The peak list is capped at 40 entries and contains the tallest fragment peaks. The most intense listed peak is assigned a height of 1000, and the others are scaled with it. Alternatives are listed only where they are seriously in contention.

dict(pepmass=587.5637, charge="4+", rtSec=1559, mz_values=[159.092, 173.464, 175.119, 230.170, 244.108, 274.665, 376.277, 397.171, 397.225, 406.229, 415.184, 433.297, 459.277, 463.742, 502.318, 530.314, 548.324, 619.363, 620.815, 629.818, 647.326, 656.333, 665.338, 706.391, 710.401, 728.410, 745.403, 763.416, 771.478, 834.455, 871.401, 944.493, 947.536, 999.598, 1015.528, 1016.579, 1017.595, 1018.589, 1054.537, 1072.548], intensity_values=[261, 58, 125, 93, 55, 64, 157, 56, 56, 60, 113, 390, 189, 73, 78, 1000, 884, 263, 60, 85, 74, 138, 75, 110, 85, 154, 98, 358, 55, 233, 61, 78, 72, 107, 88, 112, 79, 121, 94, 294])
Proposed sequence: (tmt)-TGAAPTTDAGWAALAGSAN(deam)GK(tmt)
Chance of being right: 99%
Runners-up: none close
PTMs: a TMT 6/10/11-plex tag on the N-terminus, deamidation on N19 and a TMT 6/10/11-plex tag on K21
Theoretical neutral mass: 2346.2221 Da
Mass error: +1.5 ppm
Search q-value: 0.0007
Neutral mass: 2346.226 Da
Peak assignments: y1 at 376.277; y2 at 433.297; y3 at 548.324; y3++ at 274.665; y4 at 619.363; y5 at 706.391; y6 at 763.416; y7 at 834.455; y8 at 947.536; b3 at 459.277; b4 at 530.314; b6 at 728.410; b8 at 944.493; b9 at 1015.528; b10 at 1072.548; y6-H2O at 745.403; b6-H2O at 710.401; b10-H2O at 1054.537; a4 at 502.318; internal GW at 244.108; internal PTTD at 415.184; immonium W at 159.092; tag ion at 230.170

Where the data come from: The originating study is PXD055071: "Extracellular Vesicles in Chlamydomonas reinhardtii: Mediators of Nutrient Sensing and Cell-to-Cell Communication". Taxonomy: Chlamydomonas reinhardtii. The sample: material: extracellular vesicles from culture medium. Cleavage enzyme: trypsin. Run on Orbitrap Fusion, fragmented with HCD.